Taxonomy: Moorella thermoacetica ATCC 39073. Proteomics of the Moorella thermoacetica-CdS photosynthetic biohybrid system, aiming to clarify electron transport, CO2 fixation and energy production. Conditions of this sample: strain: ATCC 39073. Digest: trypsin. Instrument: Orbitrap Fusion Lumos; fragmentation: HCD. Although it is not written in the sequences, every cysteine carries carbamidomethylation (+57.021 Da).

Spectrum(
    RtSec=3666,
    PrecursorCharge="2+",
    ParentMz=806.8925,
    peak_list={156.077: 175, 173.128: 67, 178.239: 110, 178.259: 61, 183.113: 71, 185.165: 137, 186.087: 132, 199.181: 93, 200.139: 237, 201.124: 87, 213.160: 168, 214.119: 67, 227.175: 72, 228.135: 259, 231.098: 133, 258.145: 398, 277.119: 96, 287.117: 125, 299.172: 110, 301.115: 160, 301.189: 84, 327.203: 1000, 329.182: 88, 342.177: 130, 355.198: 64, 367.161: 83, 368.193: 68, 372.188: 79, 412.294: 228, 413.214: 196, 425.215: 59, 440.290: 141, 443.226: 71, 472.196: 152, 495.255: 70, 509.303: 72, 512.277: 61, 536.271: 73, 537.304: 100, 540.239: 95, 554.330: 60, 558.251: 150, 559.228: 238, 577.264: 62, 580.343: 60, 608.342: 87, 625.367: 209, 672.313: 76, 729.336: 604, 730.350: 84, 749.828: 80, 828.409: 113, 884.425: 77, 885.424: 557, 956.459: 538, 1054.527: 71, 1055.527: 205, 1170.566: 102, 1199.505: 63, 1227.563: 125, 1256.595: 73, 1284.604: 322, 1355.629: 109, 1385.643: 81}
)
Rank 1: SGLAGGDVAGVGLSGQMH (99%)
PTMs: none; Elemental formula: C66H109N21O24S; Bond coverage: 14 of 17; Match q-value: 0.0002; Source protein: Xylulose kinase (xylB, Q2RGW8); Residues: 65-82; Species: Moorella thermoacetica; Precursor neutral mass: 1611.770 Da
Peak labels: 156.077 y1, 173.128 LS-CO internal, 183.113 LS-H2O internal, 186.087 GQ internal, 201.124 LS internal, 214.119 GVG internal, 228.135 VAG internal, 258.145 b3, 287.117 y2, 299.172 GLAG internal, 301.115 AGGD internal, 301.189 a4, 327.203 VAGV internal, 329.182 b4, 368.193 b5-H2O, 425.215 b6-H2O, 443.226 b6, 472.196 y4, 540.239 b7-H2O, 558.251 b7, 559.228 y5, 577.264 y12-NH3^2, 672.313 y6, 729.336 y7, 828.409 y8, 885.424 y9, 956.459 y10, 1055.527 y11, 1170.566 y12, 1227.563 y13, 1284.604 y14, 1355.629 y15